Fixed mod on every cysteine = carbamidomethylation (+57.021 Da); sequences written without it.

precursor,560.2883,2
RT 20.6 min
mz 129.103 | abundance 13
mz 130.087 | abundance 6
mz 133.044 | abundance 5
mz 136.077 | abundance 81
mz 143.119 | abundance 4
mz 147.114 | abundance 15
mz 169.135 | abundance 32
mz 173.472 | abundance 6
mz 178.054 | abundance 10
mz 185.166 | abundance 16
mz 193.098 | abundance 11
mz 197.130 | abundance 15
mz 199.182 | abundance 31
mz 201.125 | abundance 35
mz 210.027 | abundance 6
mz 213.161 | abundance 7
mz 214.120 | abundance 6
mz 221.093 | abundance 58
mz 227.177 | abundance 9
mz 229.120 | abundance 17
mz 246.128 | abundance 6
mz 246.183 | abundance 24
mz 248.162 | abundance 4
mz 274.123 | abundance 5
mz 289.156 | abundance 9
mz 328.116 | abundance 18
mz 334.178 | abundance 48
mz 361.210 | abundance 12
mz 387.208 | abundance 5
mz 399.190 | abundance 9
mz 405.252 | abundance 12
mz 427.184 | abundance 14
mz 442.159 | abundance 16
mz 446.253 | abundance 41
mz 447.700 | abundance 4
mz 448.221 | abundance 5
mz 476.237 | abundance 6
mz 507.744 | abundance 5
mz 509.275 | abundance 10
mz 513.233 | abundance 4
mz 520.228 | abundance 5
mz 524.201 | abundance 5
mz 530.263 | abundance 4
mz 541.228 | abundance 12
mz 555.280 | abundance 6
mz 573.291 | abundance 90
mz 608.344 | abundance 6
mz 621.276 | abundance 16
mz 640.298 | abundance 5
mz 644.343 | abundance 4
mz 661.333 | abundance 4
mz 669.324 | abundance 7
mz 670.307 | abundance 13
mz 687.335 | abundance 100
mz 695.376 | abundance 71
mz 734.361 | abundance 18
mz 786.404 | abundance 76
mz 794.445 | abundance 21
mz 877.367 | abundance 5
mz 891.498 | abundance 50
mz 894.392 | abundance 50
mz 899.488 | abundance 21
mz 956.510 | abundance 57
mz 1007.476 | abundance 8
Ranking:
1) YGLVNPDDVK: 0.99
Modifications: none
Calculated monoisotopic mass: 1118.5608 Da
Bonds covered: 9 of 9
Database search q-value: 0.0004
Observed mass: 1118.562 Da
Annotated peaks:
- 129.10: y1-H2O
- 130.09: y1-NH3
- 136.08: Imm-Y
- 147.11: y1
- 185.17: internal LV-CO
- 193.10: a2
- 213.16: internal LV
- 214.12: internal VN
- 221.09: b2
- 246.18: y2
- 328.12: internal PDD
- 334.18: b3
- 361.21: y3
- 427.18: internal PDDV
- 442.16: internal NPDD
- 476.24: y4
- 530.26: b5-NH3
- 555.28: y5-H2O
- 573.29: y5
- 644.34: b6
- 669.32: y6-H2O
- 670.31: y6-NH3
- 687.34: y6
- 786.40: y7
- 899.49: y8
- 956.51: y9
Further peaks fit a co-eluting peptide: VEPVSVNFTK [z=2] - b2 229.12, y2 248.16, y4 509.28, y5 608.34, y6 695.38, y7 794.45, y8 891.50

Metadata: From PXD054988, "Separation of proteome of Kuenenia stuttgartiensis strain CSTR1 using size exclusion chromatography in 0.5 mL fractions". The sample was taken from Candidatus Kuenenia stuttgartensis. Sample details: run type: fraction series; strain: CSTR1; material: cell extract; extract: size exclusion fraction F18 (0.5 mL); fraction: F18. The enzyme used for digestion was trypsin. Acquisition details: instrument Orbitrap Fusion, fragmentation HCD.